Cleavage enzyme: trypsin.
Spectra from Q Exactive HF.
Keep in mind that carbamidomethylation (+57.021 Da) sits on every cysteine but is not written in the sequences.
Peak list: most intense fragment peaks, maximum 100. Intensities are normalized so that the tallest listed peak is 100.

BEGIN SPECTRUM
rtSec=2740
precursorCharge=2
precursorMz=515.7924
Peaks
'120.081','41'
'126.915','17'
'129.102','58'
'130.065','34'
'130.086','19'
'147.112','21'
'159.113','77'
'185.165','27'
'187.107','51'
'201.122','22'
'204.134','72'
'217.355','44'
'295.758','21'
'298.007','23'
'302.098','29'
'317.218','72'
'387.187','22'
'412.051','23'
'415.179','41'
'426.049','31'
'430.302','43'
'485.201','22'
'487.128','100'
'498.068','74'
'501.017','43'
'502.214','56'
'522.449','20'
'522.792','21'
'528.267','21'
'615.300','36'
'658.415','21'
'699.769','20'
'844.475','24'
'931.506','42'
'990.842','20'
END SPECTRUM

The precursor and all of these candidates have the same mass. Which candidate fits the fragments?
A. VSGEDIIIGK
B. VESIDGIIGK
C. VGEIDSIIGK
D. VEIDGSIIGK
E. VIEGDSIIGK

It is A, VSGEDIIIGK.

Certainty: confident
Peak assignments:
* 159.113 = a2
* 204.134 = y2
* 317.218 = y3
* 129.102 = y1-H2O
* 187.107 = b2
* 430.302 = y4
* 931.506 = y9
* 415.179 = internal-GEDI
* 302.098 = internal-GED
* 844.475 = y8
* 658.415 = y6
* 147.112 = y1
* 130.086 = y1-NH3